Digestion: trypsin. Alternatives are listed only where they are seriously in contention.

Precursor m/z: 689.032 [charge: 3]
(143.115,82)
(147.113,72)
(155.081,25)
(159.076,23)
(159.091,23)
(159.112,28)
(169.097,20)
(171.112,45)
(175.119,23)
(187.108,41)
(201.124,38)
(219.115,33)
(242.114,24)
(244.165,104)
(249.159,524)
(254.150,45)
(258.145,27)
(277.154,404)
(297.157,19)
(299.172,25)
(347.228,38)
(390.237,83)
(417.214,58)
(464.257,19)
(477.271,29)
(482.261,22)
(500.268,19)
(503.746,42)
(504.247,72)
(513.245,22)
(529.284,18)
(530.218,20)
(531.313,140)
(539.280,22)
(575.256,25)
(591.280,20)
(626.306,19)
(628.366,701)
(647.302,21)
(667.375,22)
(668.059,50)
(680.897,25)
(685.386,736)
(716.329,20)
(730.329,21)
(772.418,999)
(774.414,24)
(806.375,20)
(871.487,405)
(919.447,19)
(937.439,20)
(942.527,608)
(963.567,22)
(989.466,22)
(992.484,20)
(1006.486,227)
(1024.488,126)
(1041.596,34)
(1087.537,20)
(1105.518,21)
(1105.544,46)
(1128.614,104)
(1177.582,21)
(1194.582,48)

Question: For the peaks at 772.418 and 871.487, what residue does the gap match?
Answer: With a residue mass of 99.068, valine (V) matches the gap of 99.069.

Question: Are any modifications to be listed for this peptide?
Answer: No, there is none to report.

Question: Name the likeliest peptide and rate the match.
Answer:
  LYLSASSSQSVAVSGPPSSLK 0.99

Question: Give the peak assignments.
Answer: y_1 = 147.113, int GP = 155.081, int SA = 159.076, int SV-CO = 159.112, int SV-H2O = 169.097, int VA = 171.112, int SV = 187.108, int LS = 201.124, int SGP = 242.114, a_2 = 249.159, int SVA = 258.145, b_2 = 277.154, y_3 = 347.228, b_3 = 390.237, b_4 = 477.271, int PPSSL = 482.261, y_5 = 531.313, y_6 = 628.366, y_7-H2O = 667.375, y_7 = 685.386, y_8 = 772.418, y_9 = 871.487, b_9-H2O = 919.447, y_10 = 942.527, b_10-H2O = 1006.486, b_10 = 1024.488, y_11 = 1041.596, b_11-H2O = 1105.544, y_12 = 1128.614, b_12-NH3 = 1177.582, b_12 = 1194.582

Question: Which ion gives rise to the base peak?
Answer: What appears at m/z 772.418 is y_8, namely the last 8 residues (SGPPSSLK), charge 1+.